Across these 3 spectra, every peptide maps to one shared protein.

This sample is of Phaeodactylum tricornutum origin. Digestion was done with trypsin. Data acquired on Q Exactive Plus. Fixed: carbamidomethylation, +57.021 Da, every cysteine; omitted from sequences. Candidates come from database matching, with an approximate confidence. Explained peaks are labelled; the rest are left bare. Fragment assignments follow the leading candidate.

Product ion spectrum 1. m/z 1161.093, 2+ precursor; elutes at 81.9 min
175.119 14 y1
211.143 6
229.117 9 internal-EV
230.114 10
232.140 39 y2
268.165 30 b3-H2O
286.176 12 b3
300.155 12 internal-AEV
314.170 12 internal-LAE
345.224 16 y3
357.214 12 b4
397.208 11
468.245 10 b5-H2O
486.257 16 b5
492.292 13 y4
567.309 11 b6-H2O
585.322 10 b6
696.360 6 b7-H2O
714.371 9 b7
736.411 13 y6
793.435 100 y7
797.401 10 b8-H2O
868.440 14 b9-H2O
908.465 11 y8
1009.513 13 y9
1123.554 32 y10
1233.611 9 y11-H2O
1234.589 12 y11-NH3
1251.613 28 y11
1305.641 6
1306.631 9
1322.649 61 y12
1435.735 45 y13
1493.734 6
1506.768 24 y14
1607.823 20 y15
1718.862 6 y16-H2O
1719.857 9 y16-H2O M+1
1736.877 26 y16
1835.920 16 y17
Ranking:
1. ATLAEVETALAQNTDGPFFLGR | 0.99

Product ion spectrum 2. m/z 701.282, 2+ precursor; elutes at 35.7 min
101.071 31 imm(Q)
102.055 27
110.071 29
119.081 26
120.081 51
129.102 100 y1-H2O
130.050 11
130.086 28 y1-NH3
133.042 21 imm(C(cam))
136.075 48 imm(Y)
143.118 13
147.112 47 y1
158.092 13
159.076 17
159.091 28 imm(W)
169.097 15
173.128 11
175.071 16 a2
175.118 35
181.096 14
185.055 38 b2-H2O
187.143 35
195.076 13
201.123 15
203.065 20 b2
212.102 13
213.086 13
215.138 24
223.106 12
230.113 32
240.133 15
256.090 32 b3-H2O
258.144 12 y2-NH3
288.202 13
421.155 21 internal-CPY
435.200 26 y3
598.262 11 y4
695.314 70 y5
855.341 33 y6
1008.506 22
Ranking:
1. DSASWCPYCQK | 0.99

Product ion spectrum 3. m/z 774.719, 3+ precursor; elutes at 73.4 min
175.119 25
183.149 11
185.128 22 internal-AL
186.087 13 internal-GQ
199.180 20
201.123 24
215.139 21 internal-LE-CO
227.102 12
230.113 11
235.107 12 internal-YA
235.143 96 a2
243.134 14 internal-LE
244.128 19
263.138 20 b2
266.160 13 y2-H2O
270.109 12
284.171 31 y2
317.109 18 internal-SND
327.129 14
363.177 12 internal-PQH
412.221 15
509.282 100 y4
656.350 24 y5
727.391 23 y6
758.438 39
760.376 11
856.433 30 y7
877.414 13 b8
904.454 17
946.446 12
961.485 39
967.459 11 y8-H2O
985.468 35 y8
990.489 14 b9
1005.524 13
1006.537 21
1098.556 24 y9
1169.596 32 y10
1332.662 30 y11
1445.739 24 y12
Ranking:
1. VYGQSNDILYALEEAFPQHK | 0.99

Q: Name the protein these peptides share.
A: Glutathione S-transferase (PTTT1_LOCUS6685, A0A8J9X3F9).

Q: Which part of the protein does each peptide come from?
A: DSASWCPYCQK (185-195), VYGQSNDILYALEEAFPQHK (242-261), ATLAEVETALAQNTDGPFFLGR (302-323).

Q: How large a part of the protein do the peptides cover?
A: 53 of the 578 residues, or 9%.